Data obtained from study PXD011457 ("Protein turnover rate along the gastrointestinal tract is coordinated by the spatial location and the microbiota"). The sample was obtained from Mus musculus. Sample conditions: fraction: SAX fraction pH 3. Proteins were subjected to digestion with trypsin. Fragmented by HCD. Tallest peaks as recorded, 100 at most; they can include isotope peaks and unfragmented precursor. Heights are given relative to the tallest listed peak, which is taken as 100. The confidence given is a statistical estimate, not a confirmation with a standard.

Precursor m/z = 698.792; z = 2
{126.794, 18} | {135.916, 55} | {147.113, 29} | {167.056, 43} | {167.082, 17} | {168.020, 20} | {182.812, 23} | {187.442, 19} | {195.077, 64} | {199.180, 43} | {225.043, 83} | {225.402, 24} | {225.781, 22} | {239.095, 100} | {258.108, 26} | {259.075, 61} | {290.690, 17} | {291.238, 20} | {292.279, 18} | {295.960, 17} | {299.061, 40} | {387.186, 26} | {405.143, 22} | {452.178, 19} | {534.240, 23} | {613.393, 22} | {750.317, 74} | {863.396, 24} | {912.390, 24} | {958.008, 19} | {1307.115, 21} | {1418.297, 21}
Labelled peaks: y1 at 147.113, b2-18 at 259.075, y3-18 at 387.186, internal-M[Oxidation]EQ at 405.143, y4 at 534.240, y6 at 750.317, y7 at 863.396
Peptide: EM[Oxidation]EQISEEEEK
How sure: high, 90%
PTMs: oxidation on M2 | Formula: C55H89N13O27S | Monoisotopic mass: 1395.5712 Da | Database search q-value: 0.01 | From protein: Harmonin (Ush1c, Q9ES64) | Protein positions: 359-369 | Order not fixed by the main ion series: E1-Q4, S6-E7